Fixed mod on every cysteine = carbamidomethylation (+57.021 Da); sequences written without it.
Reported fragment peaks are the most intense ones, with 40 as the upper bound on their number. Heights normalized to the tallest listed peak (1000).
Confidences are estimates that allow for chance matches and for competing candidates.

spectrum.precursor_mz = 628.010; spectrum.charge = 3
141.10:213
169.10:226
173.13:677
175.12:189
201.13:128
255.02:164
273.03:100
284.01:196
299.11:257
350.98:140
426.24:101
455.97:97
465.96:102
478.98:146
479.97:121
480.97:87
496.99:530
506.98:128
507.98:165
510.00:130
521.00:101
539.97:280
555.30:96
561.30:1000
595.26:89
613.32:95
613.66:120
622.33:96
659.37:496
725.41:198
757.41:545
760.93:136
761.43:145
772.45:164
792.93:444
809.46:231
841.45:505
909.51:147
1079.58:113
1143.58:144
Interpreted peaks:
ion	m/z
y1 +R	175.12
y5	659.37
y6 +I	772.45
y7 +H	909.51
y9 +SM(ox)	1143.58
y13++	757.41
y14++ +A	792.93
y15++ +P	841.45
y15+++	561.30
b2 +SL	201.13
b5 +PAG	426.24
y9-CH4SO	1079.58
y13-CH4SO++	725.41
y14-CH4SO++	760.93
y15-CH4SO++	809.46
a2	173.13
PA-CO internal	141.10
PA internal	169.10
y14-CH4SO++ 13C	761.43
Possible peptides:
  SLPAGSLISM(ox)HIYALHR - almost certain, 99%
Formula: C84H136N24O23S
Calculated mass: 1880.9931 Da
Share of listed intensity explained: 64%
Source protein: Cytochrome P450 4B1 (CYP4B1, P13584)
Taxon: Homo sapiens

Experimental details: The specimen is from Homo sapiens. Protease used: trypsin. Peptide fragmentation: HCD.